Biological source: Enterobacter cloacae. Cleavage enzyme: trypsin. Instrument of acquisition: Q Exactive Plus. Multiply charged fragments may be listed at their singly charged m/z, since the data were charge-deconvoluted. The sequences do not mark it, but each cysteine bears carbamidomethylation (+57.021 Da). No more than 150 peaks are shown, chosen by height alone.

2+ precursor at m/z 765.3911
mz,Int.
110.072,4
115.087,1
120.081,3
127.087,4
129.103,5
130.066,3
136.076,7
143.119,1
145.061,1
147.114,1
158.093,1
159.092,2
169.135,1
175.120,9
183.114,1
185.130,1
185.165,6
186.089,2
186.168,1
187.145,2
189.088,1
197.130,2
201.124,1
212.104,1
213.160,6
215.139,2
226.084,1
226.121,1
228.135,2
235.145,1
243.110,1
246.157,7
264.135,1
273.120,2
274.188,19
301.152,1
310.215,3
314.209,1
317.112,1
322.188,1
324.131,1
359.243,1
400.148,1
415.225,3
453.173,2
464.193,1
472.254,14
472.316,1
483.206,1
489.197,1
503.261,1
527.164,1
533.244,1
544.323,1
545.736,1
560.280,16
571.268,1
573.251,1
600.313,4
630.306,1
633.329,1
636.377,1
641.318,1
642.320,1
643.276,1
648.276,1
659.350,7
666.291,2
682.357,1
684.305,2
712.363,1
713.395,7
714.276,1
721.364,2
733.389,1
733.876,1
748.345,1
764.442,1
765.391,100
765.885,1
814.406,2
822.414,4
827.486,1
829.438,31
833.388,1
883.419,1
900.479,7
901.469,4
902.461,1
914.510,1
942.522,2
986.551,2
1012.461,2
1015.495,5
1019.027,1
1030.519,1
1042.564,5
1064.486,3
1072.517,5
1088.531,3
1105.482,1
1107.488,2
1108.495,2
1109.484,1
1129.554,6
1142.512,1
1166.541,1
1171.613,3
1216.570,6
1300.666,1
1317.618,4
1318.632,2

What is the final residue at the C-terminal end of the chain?
It is arginine (R).

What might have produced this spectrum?
VLTSGGDAPGMNAAIR, probability 0.99

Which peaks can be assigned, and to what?
158.093: y1-NH3, 175.120: y1, 185.165: a2, 186.168: a2 isotope, 213.160: b2, 226.121: int APG, 314.209: b3, 317.112: int SGGD, 359.243: y3, 415.225: y8++, 544.323: y5, 630.306: b7, 765.391: precursor++, 829.438: y8, 900.479: y9, 1015.495: y10, 1072.517: y11, 1129.554: y12, 1216.570: y13, 1317.618: y14, 1318.632: y14 isotope